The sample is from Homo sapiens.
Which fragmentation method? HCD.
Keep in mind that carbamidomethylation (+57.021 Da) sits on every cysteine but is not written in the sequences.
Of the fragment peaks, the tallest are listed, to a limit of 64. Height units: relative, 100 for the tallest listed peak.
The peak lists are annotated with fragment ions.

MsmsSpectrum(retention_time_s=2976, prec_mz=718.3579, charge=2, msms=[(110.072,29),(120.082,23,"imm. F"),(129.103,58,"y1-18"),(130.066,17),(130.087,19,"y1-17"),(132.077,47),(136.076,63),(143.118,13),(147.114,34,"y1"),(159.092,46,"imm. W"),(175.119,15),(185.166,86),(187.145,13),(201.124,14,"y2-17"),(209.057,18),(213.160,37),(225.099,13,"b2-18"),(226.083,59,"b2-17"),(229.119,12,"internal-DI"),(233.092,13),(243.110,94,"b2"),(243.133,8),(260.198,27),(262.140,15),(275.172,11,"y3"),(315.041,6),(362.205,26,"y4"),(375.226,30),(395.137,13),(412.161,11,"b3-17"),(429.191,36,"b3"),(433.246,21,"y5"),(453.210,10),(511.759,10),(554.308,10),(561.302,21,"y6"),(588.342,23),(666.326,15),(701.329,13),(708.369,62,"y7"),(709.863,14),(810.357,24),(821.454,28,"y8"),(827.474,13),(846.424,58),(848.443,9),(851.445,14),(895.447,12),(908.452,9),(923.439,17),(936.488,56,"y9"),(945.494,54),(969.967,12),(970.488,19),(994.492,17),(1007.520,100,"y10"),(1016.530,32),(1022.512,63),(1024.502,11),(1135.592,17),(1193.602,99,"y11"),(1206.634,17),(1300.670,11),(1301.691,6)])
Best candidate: NQWADIFQASGAK, probability 99%
Chemical formula: C64H94N18O20
Error: +8.4 ppm
Intensity explained: 47%
Protein match: Plasma alpha-L-fucosidase (FUCA2, Q9BTY2)